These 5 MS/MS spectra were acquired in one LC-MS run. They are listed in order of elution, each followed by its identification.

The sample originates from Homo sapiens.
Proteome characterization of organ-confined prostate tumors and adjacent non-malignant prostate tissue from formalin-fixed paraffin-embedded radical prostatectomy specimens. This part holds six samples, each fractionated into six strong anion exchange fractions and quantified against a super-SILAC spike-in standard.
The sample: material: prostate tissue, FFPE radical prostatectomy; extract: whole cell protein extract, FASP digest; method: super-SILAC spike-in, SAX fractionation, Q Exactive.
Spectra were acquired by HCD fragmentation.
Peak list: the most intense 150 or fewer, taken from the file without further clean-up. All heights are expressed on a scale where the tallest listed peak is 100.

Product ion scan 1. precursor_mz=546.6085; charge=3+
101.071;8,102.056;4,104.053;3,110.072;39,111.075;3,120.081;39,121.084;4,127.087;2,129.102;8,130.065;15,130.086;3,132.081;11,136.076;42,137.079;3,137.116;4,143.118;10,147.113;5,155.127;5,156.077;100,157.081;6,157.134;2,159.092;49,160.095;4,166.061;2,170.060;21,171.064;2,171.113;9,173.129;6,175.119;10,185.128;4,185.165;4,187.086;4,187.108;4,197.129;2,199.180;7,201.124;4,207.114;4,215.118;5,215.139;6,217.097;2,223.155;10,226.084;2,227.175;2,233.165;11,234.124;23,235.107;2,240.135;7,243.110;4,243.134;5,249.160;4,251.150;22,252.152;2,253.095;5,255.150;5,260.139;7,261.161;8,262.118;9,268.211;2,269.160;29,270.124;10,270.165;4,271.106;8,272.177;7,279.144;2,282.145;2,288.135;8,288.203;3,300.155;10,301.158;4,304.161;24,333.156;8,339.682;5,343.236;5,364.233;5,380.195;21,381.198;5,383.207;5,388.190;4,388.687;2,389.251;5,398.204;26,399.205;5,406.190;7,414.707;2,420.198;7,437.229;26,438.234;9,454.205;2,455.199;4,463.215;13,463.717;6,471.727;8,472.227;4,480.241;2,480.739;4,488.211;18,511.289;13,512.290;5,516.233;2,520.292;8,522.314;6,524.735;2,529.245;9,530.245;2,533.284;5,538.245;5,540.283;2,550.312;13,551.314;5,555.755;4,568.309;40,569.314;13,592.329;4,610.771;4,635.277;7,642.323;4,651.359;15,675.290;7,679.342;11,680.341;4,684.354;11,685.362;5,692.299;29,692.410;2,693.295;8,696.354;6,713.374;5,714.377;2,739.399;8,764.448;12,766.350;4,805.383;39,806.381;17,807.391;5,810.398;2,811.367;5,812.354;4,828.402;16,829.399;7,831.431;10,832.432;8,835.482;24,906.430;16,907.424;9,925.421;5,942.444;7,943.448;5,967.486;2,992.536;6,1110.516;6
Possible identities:
  WLHIYDNQGIELH: confident
Share of listed intensity explained: 48% | Bonds covered: 10 of 12 | Precursor neutral mass: 1636.804 Da
Matched peaks: y1 (156.077) | Imm-W (159.092) | Imm-Y (136.076) | y5 (568.309) | Imm-H (110.072) | y2 (269.160) | y3 (398.204) | b3 (437.229) | y2-H2O (251.150) | y3-H2O (380.195) | b6 (828.402) | y4 (511.289) | y5 M+1 (569.314) | y8²⁺ (463.215) | b4 (550.312) | y6-NH3 (679.342) | int GIE (300.155) | int GI-CO (143.118) | b3 M+1 (438.234) | int GI (171.113) | Imm-Q (101.071) | b7²⁺ (471.727) | a2 (272.177) | b6 M+1 (829.399) | b7 (942.444) | y1 M+1 (157.081) | a4 (522.314) | y8²⁺ M+1 (463.717) | int IE-CO (215.139) | y3-H2O M+1 (381.198) | int IE (243.134) | y4 M+1 (512.290) | y6-H2O²⁺ (339.682) | b4 M+1 (551.314) | b7 M+1 (943.448) | y3 M+1 (399.205) | b5 (713.374) | int LHI (364.233) | y6-NH3 M+1 (680.341) | Imm-E (102.056) | b9-NH3²⁺ (555.755) | int NQ (243.110) | y2 M+1 (270.165) | int GIE M+1 (301.158) | b7²⁺ M+1 (472.227) | Imm-W M+1 (160.095) | Imm-Y M+1 (137.079) | Imm-H M+1 (111.075) | b6²⁺ (414.707) | y2-H2O M+1 (252.152) | b5 M+1 (714.377) | y7 (810.398) | int GIE-H2O (282.145)

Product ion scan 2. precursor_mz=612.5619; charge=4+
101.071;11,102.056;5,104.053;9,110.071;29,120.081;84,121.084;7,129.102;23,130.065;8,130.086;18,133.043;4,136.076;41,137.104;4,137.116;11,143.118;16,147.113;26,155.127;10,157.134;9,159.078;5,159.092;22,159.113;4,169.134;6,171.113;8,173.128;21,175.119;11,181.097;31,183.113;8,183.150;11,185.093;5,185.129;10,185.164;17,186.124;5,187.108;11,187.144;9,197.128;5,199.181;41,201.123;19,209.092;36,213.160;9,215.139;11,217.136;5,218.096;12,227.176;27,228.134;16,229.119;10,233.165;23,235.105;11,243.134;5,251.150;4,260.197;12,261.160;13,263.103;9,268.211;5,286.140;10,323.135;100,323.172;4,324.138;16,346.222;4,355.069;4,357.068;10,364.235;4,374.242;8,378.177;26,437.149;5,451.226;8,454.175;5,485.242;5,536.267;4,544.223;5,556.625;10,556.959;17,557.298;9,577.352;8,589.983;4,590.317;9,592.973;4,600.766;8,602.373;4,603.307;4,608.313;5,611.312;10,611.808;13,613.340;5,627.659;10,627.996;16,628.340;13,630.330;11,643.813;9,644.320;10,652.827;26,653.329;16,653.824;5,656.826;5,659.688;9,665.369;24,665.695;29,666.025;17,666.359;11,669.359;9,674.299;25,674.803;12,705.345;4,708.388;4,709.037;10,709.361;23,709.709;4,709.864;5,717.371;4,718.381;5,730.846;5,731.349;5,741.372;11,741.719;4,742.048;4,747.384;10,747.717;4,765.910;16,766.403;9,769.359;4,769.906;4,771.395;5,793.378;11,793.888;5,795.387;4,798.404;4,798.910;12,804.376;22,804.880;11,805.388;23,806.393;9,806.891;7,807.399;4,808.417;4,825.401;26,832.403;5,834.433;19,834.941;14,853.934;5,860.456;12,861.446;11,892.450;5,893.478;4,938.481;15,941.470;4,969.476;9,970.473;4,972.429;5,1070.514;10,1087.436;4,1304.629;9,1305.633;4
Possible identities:
  [Gln->pyro-Glu]-QPNMLNVHLLPHTHDDVGWLK: confident
Share of listed intensity explained: 35% | Bonds covered: 14 of 20 | Precursor neutral mass: 2446.218 Da
Matched peaks: b3 (323.135) | b2 (209.092) | a2 (181.097) | Imm-H (110.071) | y11²⁺ (652.827) | y1 (147.113) | y12²⁺ (709.361) | y1-H2O (129.102) | Imm-W (159.092) | y14²⁺ (834.433) | y1-NH3 (130.086) | y14³⁺ M+1 (556.959) | y16³⁺ M+1 (627.996) | y13²⁺ (765.910) | b3 M+1 (324.138) | y11²⁺ M+1 (653.329) | y14²⁺ M+1 (834.941) | y2 (260.197) | Imm-Q (101.071) | y11-H2O²⁺ M+1 (644.320) | y18³⁺ (709.037) | y16³⁺ (627.659) | y9 (1070.514) | y14³⁺ (556.625) | y8 (969.476) | Imm-M (104.053) | y11-H2O²⁺ (643.813) | y11 (1304.629) | y14³⁺ M+2 (557.298) | b4-NH3 (437.149) | y8²⁺ (485.242) | y12²⁺ M+1 (709.864) | b4 (454.175) | p-NH3⁴⁺ (608.313) | y11²⁺ M+2 (653.824) | y8 M+1 (970.473) | y5 (602.373) | y11 M+1 (1305.633) | int HLL (364.235) | b14²⁺ (808.417)

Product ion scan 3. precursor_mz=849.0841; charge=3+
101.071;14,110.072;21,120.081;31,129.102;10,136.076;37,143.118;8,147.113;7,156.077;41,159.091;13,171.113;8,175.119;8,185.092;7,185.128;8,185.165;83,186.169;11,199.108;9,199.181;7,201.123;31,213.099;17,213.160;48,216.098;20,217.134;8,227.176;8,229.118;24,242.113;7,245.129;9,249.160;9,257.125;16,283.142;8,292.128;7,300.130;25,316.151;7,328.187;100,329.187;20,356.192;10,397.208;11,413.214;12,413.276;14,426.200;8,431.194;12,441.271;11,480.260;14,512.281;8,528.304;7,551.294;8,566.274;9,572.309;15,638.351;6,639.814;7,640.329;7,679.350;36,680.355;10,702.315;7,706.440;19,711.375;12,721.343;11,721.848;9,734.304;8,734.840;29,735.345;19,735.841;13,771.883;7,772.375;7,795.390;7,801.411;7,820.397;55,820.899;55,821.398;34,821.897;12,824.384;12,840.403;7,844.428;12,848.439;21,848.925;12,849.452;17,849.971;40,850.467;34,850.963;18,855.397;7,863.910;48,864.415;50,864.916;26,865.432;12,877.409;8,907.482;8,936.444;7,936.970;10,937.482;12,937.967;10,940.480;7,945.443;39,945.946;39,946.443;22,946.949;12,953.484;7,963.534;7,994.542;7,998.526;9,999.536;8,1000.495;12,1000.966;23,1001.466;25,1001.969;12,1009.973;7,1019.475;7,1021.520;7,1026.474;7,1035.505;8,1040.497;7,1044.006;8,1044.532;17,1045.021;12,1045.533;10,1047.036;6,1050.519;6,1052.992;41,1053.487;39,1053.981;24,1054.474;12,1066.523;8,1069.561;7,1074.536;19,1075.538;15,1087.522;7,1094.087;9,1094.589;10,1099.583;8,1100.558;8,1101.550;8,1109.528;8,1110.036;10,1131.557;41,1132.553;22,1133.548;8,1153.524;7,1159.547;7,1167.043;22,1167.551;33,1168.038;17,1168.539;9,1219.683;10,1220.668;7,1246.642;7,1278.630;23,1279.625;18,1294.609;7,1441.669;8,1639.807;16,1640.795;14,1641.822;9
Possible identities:
  VIDLSQYSPTYFGPEHAQVLSGH: confident
Share of listed intensity explained: 64% | Bonds covered: 19 of 22 | Precursor neutral mass: 2544.230 Da
Matched peaks: b3 (328.187) | a2 (185.165) | y15²⁺ M+1 (820.899) | y15²⁺ (820.397) | y16²⁺ M+1 (864.415) | b2 (213.160) | y16²⁺ (863.910) | y1 (156.077) | y19²⁺ (1052.992) | y11 (1131.557) | y17²⁺ (945.443) | y19²⁺ M+1 (1053.487) | y17²⁺ M+1 (945.946) | Imm-Y (136.076) | y15²⁺ M+2 (821.398) | y21²⁺ M+1 (1167.551) | Imm-F (120.081) | int LS (201.123) | y16²⁺ M+2 (864.916) | y18-NH3²⁺ M+1 (1001.466) | y3 (300.130) | int ID (229.118) | y19²⁺ M+2 (1053.981) | y12 (1278.630) | y18-NH3²⁺ (1000.966) | y17²⁺ M+2 (946.443) | y11 M+1 (1132.553) | y21²⁺ (1167.043) | Imm-H (110.072) | int SQ (216.098) | b3 M+1 (329.187) | y10 (1074.536) | y12 M+1 (1279.625) | y2 (213.099) | y15 (1639.807) | y10 M+1 (1075.538) | a4 (413.276) | Imm-Q (101.071) | y17²⁺ M+3 (946.949) | y4 (413.214) | y18-NH3²⁺ M+2 (1001.969) | int FGPE (431.194) | y19²⁺ M+3 (1054.474) | y7 (711.375) | y15²⁺ M+3 (821.897) | b4 (441.271) | a2 M+1 (186.169) | y13²⁺ (721.343) | y7²⁺ (356.192) | y20²⁺ M+1 (1110.036) | y13²⁺ M+1 (721.848) | y11²⁺ (566.274) | int PT (199.108) | int PT-CO (171.113) | y20²⁺ (1109.528) | y11 M+2 (1133.548) | y13 (1441.669) | y5 (512.281) | y14²⁺ (771.883) | int SP (185.092) | y16-NH3²⁺ (855.397) | b10-NH3 (1087.522) | y6 (640.329) | y17-H2O²⁺ (936.444) | y12²⁺ (639.814) | int DLS (316.151) | int QY (292.128) | b7-H2O (801.411) | b5 (528.304) | b6-H2O (638.351)

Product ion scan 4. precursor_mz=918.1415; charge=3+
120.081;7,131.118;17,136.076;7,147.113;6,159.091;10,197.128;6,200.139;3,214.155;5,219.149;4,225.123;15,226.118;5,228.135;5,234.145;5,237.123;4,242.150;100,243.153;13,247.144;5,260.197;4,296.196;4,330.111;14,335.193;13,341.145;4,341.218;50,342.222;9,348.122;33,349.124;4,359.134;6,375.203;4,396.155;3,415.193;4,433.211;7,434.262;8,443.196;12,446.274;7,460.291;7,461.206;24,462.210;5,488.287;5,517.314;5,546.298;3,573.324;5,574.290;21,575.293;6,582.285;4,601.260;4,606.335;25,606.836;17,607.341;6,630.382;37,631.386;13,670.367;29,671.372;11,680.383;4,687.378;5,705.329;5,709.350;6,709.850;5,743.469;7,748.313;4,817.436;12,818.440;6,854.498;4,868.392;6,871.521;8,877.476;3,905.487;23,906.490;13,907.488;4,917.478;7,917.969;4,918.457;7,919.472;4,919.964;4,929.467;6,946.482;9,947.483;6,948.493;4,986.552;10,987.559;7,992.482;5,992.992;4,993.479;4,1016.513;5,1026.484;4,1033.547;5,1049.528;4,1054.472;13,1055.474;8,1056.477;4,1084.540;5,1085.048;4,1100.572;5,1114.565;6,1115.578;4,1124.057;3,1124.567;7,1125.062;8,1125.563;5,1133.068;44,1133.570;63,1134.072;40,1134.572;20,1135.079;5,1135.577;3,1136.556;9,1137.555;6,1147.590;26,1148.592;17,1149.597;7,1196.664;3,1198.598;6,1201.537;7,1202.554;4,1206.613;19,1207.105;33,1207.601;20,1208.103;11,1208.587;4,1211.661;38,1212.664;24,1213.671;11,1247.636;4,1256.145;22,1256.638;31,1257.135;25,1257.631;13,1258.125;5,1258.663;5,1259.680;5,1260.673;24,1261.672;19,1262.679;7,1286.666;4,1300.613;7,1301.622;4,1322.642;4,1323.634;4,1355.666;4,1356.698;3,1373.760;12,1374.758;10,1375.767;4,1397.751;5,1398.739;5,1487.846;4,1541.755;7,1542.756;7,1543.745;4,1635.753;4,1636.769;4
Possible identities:
  LQVFPALGNHDYWPQDQLPVVTSK: confident
Share of listed intensity explained: 57% | Bonds covered: 15 of 23 | Precursor neutral mass: 2751.403 Da
Matched peaks: b2 (242.150) | y20²⁺ M+1 (1133.570) | b3 (341.218) | y20²⁺ (1133.068) | y20²⁺ M+2 (1134.072) | y11 (1211.661) | y6 (630.382) | y21²⁺ M+1 (1207.105) | y22²⁺ M+1 (1256.638) | y22²⁺ M+2 (1257.135) | y11²⁺ (606.335) | y11 M+1 (1212.664) | y22²⁺ (1256.145) | y21²⁺ M+2 (1207.601) | y20²⁺ M+3 (1134.572) | y21²⁺ (1206.613) | y11²⁺ M+1 (606.836) | b2-NH3 (225.123) | y22²⁺ M+3 (1257.631) | y3 (335.193) | b2 M+1 (243.153) | y6 M+1 (631.386) | y21²⁺ M+3 (1208.103) | y11 M+2 (1213.671) | y9 (986.552) | b3 M+1 (342.222) | y4 (434.262) | y20-H2O²⁺ M+2 (1125.062) | y8 (871.521) | b13 (1541.755) | b13 M+1 (1542.756) | y9 M+1 (987.559) | y20-H2O²⁺ M+1 (1124.567) | Imm-F (120.081) | a4 (460.291) | Imm-Y (136.076) | y7 (743.469) | int PV (197.128) | y1 (147.113) | y11²⁺ M+2 (607.341) | y19²⁺ (1084.540) | b4 (488.287) | int PQ (226.118) | y20-H2O²⁺ M+3 (1125.563) | int VF (247.144) | int QV (228.135) | y12 (1397.751) | a2 (214.155) | y2 (234.145) | y17²⁺ (992.482) | y17²⁺ M+1 (992.992) | y19²⁺ M+1 (1085.048) | int PQDQL (582.285) | b12 (1355.666) | int PQD (341.145) | int PVV (296.196) | int QVF (375.203) | y8-NH3 (854.498) | int VF-CO (219.149) | y20-H2O²⁺ (1124.057) | int QV-CO (200.139)

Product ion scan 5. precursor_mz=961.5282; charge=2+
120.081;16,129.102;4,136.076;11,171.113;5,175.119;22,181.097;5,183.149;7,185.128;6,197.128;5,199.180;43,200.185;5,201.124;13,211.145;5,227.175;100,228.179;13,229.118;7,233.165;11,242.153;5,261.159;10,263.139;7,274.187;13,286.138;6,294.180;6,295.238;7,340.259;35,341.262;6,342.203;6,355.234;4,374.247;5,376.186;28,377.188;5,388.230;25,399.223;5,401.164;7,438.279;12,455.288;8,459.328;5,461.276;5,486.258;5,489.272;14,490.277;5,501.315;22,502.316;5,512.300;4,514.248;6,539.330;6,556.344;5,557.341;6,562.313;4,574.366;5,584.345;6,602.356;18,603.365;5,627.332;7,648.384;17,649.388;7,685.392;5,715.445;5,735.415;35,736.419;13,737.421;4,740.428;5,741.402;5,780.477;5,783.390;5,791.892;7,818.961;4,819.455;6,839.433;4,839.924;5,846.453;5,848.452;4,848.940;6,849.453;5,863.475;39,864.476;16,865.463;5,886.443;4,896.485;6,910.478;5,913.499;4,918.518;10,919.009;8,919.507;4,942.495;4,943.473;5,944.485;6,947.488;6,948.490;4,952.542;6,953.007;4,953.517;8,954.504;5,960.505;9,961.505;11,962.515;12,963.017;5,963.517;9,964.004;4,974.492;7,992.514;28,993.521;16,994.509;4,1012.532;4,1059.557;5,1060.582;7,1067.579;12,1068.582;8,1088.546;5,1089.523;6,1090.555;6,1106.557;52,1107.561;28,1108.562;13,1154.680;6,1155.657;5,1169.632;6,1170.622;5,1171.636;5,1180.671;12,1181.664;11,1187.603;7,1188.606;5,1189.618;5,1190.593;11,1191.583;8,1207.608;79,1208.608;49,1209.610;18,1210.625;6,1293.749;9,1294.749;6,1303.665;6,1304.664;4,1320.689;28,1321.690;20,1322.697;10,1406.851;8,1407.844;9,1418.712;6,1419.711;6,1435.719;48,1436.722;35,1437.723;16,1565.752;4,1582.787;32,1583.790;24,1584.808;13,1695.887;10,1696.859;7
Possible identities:
  LLLFDLTNEQSFLNVR: confident
Share of listed intensity explained: 66% | Bonds covered: 14 of 15 | Precursor neutral mass: 1921.042 Da
Matched peaks: b2 (227.175) | y10 (1207.608) | y9 (1106.557) | y10 M+1 (1208.608) | y12 (1435.719) | a2 (199.180) | y7 (863.475) | y12 M+1 (1436.722) | b3 (340.259) | y6 (735.415) | y13 (1582.787) | y11 (1320.689) | y8 (992.514) | y9 M+1 (1107.561) | int LFD (376.186) | y3 (388.230) | y13 M+1 (1583.790) | y1 (175.119) | y4 (501.315) | y11 M+1 (1321.690) | y10 M+2 (1209.610) | b5 (602.356) | y5 (648.384) | y12 M+2 (1437.723) | y7 M+1 (864.476) | y8 M+1 (993.521) | Imm-F (120.081) | int LLFD (489.272) | y6 M+1 (736.419) | b2 M+1 (228.179) | y9 M+2 (1108.562) | int DL-CO (201.124) | y2 (274.187) | int LF-CO (233.165) | y11 M+2 (1322.697) | int LF (261.159) | y13²⁺ (791.892) | y5 M+1 (649.388) | int DL (229.118) | y9-NH3 (1089.523) | b3 M+1 (341.262) | b5-H2O (584.345) | y11-NH3 (1303.665) | a2 M+1 (200.185) | int LLF (374.247) | y7-NH3 (846.453) | b6 (715.445) | int LFD M+1 (377.188) | b5 M+1 (603.365) | y4 M+1 (502.316) | int LLFD M+1 (490.277) | y14-NH3²⁺ (839.924) | y13-NH3²⁺ (783.390) | y9-H2O (1088.546) | y6 M+2 (737.421) | y11-NH3 M+1 (1304.664) | y14-H2O²⁺ (839.433) | b8-NH3 (913.499) | y13-NH3 (1565.752) | p-NH3²⁺ (953.007)